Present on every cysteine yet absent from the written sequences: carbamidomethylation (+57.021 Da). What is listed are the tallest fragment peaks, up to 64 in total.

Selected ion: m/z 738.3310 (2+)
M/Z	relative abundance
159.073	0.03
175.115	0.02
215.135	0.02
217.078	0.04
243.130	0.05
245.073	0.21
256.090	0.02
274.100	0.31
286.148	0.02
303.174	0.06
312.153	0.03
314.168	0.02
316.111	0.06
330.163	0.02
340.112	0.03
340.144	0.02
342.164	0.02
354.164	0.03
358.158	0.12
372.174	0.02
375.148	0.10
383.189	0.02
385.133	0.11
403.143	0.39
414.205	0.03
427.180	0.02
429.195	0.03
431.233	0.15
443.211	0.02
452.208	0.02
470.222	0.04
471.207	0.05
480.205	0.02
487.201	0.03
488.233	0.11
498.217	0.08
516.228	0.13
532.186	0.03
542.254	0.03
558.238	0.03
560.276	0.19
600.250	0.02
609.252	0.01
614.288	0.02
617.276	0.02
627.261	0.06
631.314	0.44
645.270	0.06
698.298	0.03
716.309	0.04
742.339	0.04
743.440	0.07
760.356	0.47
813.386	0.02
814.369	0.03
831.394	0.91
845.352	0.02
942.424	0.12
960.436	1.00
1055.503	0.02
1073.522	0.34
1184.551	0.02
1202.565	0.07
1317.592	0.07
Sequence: SADELEAEAEQQR
Confidence: 0.99
Elemental formula: C58H94N18O27
Monoisotopic mass: 1474.6536 Da
Precursor mass error: -4.2 ppm
Matched intensity: 87%
Cleavages seen: 10 of 12
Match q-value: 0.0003
Organism: Pseudomonas phage
Measured neutral mass: 1474.647 Da
Peak assignments: b3-18 = 256.090, b3 = 274.100, y2-17 = 286.148, y2 = 303.174, int. LEA = 314.168, int. ADE = 316.111, int. DEL = 358.158, y6-17(2+) = 372.174, a4 = 375.148, b4-18 = 385.133, b4 = 403.143, y3-17 = 414.205, int. ADEL = 429.195, y3 = 431.233, int. ELEA = 443.211, int. DELE = 487.201, a5 = 488.233, b5-18 = 498.217, b5 = 516.228, y4 = 560.276, y5-17 = 614.288, a6 = 617.276, b6-18 = 627.261, y5 = 631.314, b6 = 645.270, b7-18 = 698.298, b7 = 716.309, y6-18 = 742.339, y6 = 760.356, y7-18 = 813.386, y7-17 = 814.369, y7 = 831.394, b8 = 845.352, y8-18 = 942.424, y8 = 960.436, y9-18 = 1055.503, y9 = 1073.522, y10-18 = 1184.551, y10 = 1202.565, y11 = 1317.592

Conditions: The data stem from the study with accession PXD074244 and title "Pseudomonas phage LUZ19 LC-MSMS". The sample under study is from Pseudomonas phage LUZ19. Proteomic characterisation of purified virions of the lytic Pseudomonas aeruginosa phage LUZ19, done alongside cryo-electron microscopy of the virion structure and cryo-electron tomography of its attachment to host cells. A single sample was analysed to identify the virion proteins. Cleavage enzyme: trypsin. Analysis was carried out on impact II.